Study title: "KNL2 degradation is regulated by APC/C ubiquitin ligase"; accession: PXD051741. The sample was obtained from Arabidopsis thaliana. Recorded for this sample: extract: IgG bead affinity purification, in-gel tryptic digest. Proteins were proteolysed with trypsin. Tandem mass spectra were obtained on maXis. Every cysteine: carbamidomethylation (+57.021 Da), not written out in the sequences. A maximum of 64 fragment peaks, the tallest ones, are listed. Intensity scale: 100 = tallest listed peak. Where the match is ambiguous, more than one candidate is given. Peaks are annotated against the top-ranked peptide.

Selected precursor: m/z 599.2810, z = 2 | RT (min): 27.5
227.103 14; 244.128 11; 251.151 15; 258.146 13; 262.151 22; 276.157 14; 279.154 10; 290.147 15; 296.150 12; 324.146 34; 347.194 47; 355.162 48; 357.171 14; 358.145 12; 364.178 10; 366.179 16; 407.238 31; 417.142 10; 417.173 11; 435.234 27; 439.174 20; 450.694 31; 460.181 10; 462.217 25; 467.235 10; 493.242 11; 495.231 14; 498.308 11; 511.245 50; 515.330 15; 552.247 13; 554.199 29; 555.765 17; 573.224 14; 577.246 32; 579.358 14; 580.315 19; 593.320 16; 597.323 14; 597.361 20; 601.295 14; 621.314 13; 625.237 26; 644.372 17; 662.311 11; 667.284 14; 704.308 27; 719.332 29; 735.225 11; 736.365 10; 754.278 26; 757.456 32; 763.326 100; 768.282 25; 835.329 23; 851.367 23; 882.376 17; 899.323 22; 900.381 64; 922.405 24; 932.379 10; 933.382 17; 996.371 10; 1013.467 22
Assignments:
ion	m/z
y2	276.16
y3	347.19
y4	462.22
y5	577.25
y6	763.33
y7	900.38
y7(2+)	450.69
y8	1013.47
y9(2+)	555.77
b4	435.23
b5	621.31
b7	851.37
b8	922.41
y2-18	258.15
y7-18	882.38
a4	407.24
a5	593.32
int. WDD	417.14
int. HWD	439.17
int. HWDD	554.20
Top hit: SPLHWDDAEK
Confidence: very strong
Elemental formula: C53H76N14O18; Precursor mass error: +1.0 ppm; Bonds covered: 8 of 9; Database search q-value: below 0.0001; Precursor neutral mass: 1196.547 Da; Order not shown by the fragments: E9-K10